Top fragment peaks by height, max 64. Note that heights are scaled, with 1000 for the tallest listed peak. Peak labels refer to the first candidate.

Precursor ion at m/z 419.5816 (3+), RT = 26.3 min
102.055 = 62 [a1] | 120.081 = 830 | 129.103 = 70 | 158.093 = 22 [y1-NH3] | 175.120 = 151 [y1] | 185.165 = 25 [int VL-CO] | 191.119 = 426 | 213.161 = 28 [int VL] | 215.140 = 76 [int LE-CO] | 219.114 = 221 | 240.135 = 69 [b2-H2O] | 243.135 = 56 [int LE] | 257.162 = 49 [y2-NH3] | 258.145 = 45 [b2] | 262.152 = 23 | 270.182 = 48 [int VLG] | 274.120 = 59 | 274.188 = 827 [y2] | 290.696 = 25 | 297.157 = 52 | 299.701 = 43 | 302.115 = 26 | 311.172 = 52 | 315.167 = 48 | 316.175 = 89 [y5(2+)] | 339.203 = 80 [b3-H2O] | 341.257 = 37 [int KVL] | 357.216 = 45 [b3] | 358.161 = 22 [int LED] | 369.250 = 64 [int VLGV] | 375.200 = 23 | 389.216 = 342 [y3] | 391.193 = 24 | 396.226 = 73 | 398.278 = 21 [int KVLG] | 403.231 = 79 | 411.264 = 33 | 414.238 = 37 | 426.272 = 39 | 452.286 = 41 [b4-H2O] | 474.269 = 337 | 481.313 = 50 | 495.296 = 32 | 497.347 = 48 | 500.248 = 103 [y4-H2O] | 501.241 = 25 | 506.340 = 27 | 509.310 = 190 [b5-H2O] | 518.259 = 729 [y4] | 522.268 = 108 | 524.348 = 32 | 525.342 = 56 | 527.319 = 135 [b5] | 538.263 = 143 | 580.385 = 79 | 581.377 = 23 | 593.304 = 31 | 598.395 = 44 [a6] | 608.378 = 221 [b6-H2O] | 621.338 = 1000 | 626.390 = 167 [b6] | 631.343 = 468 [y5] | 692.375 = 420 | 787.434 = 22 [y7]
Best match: EKVLGVLEDVR
Conf.: very strong
Other contenders: -
PTMs: none; Intensity explained: 48%; Protein: Chaperone protein ClpB (clpB, Q72AW6); Taxon: Nitratidesulfovibrio vulgaris; Observed mass: 1255.723 Da; Order not shown by the fragments: E1-K2

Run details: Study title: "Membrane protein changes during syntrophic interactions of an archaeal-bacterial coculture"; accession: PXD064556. The study's record names Nitratidesulfovibrio vulgaris str. Hildenborough and Methanococcus maripaludis S2. The study examines how membrane proteins change when the methanogenic archaeon Methanococcus maripaludis grows in syntrophic coculture with the bacterium Desulfovibrio vulgaris. Monocultures of each partner and cocultures were grown anaerobically in CCMA medium to stationary phase, in 5 biological replicates each, and analysed by label-free proteomics. The sample: material: whole cells; medium: CCMA medium, anaerobic, 37 °C; time: stationary phase. Protein digestion was performed with trypsin. The fragmentation method was HCD, and the measurements were made on Orbitrap Exploris 480.